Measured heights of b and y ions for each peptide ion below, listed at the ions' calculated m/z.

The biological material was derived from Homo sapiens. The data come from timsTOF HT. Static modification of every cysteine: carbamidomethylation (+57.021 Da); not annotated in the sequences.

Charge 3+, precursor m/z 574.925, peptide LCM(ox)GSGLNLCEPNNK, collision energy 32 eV
261.1557	34	y2
274.1220	20	b2
375.1987	32	y3
421.1574	47	b3
437.7080	43	y7^2
472.2514	100	y4
478.1789	29	b4
565.2109	13	b5
601.2940	65	y5
622.2324	28	b6
651.8090	37	y12^2
735.3164	64	b7
761.3246	84	y6
849.3593	30	b8
874.4088	21	y7
962.4434	32	b9
988.4517	30	y8
1158.5571	25	y10

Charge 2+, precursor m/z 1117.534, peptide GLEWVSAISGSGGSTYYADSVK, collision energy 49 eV
300.1554	22	b3
333.2133	12	y3
448.2402	63	y4
486.2347	22	b4
519.2773	35	y5
585.3031	65	b5
672.3351	51	b6
682.3406	67	y6
743.3723	78	b7
845.4039	17	y7
856.4564	100	b8
943.4883	40	b9
946.4517	16	y8
1000.5098	21	b10
1033.4836	22	y9
1087.5419	33	b11
1090.5051	15	y10
1144.5634	26	b12
1147.5266	31	y11
1201.5848	12	b13
1234.5586	12	y12
1291.5801	36	y13
1378.6121	44	y14
1491.6962	19	y15
1552.7278	23	b16
1562.7333	28	y16
1649.7654	38	y17

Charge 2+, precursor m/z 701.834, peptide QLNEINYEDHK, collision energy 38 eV
242.1499	28	b2
284.1717	46	y2
356.1928	12	b3
399.1987	56	y3
485.2354	35	b4
528.2413	54	y4
598.3195	22	b5
691.3046	45	y5
712.3624	14	b6
805.3475	100	y6
875.4258	16	b7
918.4316	72	y7
1004.4683	25	b8
1047.4741	44	y8
1119.4952	16	b9
1161.5171	51	y9
1256.5542	18	b10
1274.6012	18	y10

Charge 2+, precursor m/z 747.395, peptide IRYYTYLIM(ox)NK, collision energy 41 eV
261.1557	95	y2
270.1924	20	b2
408.1911	31	y3
521.2752	18	y4
596.3191	31	b4
634.3593	15	y5
697.3668	42	b5
797.4226	17	y6
860.4301	56	b6
898.4703	31	y7
973.5142	100	b7
1086.5983	86	b8
1233.6337	14	b9
1347.6765	14	b10

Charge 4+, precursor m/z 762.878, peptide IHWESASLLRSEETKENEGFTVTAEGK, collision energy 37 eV
204.1343	92	y2
251.1503	55	b2
333.1768	59	y3
404.2140	41	y4
437.2296	96	b3
505.2617	51	y5
519.7587	100	y10^2
566.2722	43	b4
604.3301	31	y6
641.3015	90	y12^2
653.3042	59	b5
705.3622	69	b12^2
705.3777	79	y7
724.3413	77	b6
755.8728	87	y14^2
769.8835	80	b13^2
852.4462	54	y8
884.4548	79	b15^2
884.9154	48	y16^2
909.4677	56	y9
928.4315	68	y17^2
1038.5103	52	y10
1099.0297	51	b19^2
1152.5531	32	y11
1172.5638	44	b20^2
1242.1167	48	y23^2
1306.6379	41	y24^2

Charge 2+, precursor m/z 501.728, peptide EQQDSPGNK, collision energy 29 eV
258.1085	58	b2
261.1557	71	y2
318.1772	54	y3
415.2299	100	y4
502.2620	87	y5
617.2889	88	y6
745.3475	94	y7
856.3431	92	b8

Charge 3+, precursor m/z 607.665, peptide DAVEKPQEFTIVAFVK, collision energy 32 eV
246.1812	27	y2
286.1397	38	b3
393.2496	42	y3
415.1823	29	b4
449.2193	42	b8^2
464.2867	98	y4
522.7535	27	b9^2
543.2773	21	b5
563.3552	74	y5
573.2773	19	b10^2
639.8583	98	y11^2
640.3301	16	b6
676.4392	57	y6
703.9058	100	y12^2
714.8721	31	b13^2
768.3887	29	b7
768.4271	42	y13^2
777.4869	90	y7
817.9612	36	y14^2
853.4798	23	y15^2
897.4312	21	b8
924.5553	32	y8
1044.4996	31	b9
1053.5979	26	y9
1145.5474	34	b10
1181.6565	21	y10
1258.6313	19	b11
1278.7092	74	y11
1406.8042	20	y12

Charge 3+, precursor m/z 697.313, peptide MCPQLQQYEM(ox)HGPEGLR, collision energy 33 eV
288.2030	8	y2
292.0784	12	b2
345.2245	12	y3
383.2037	6	y7^2
389.1312	4	b3
456.7214	7	y8^2
474.2671	14	y4
517.1898	11	b4
521.2427	11	y9^2
571.3198	8	y5
602.7744	11	y10^2
628.3413	22	y6
630.2738	9	b5
666.8037	12	y11^2
730.8330	14	y12^2
758.3324	6	b6
765.4002	6	y7
787.3750	10	y13^2
808.8364	6	b13^2
851.4043	13	y14^2
899.9307	100	y15^2
912.4356	10	y8
979.9460	8	y16^2
1041.4781	7	y9
1204.5415	5	y10
1332.6001	8	y11
1460.6587	7	y12
1573.7428	4	y13

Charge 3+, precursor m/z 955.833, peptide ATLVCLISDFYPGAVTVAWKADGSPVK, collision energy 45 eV
286.1761	61	b3
487.2875	46	y5
545.2752	67	b5
658.3593	60	b6
791.9330	36	y16^2
801.4465	95	y8
873.4647	74	y17^2
946.9989	41	y18^2
1004.5124	100	y19^2
1048.0283	60	y20^2
1104.5704	51	y21^2
1161.1124	52	y22^2
1241.1278	36	y23^2

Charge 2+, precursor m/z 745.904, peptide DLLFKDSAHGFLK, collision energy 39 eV
229.1183	42	b2
260.1969	24	y2
342.2024	68	b3
407.2653	20	y3
464.2867	63	y4
489.2708	17	b4
601.3456	35	y5
617.3657	14	b5
672.3828	20	y6
732.3926	64	b6
759.4148	40	y7
819.4247	9	b7
874.4418	100	y8
890.4618	13	b8
1002.5367	58	y9
1027.5208	11	b9
1084.5422	13	b10
1149.6051	43	y10
1231.6106	30	b11
1262.6892	18	y11
1344.6947	11	b12

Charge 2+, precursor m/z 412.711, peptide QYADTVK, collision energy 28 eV
246.1812	44	y2
347.2289	33	y3
462.2558	100	y4
533.2930	67	y5
678.3093	44	b6
696.3563	34	y6

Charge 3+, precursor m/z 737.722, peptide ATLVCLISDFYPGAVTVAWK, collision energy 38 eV
286.1761	20	b3
333.1921	29	y2
404.2292	33	y3
464.7662	47	y9^2
503.2976	31	y4
545.2752	19	b5
546.2979	19	y10^2
604.3453	44	y5
658.3593	55	b6
703.4138	23	y6
771.4433	30	b7
774.4509	29	y7
831.4723	58	y8
928.5251	100	y9
973.5023	24	b9
1091.5884	19	y10
1120.5707	12	b10
1553.7998	12	y14

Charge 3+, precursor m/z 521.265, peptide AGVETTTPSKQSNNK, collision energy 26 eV
451.7382	58	y8^2
552.7858	86	y10^2
603.3097	78	y11^2
667.8309	31	y12^2
745.8759	63	y14^2
902.4690	100	y8
1104.5643	19	y10

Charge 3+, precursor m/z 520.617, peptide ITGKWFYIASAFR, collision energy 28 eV
393.2245	39	y3
480.2565	61	y4
551.2936	100	y5
586.3348	42	b5
644.8455	44	y10^2
664.3777	42	y6
693.3663	29	b12^2
723.8801	30	y12^2
733.4032	30	b6
827.4410	20	y7
896.4665	41	b7
974.5094	30	y8
1160.5887	28	y9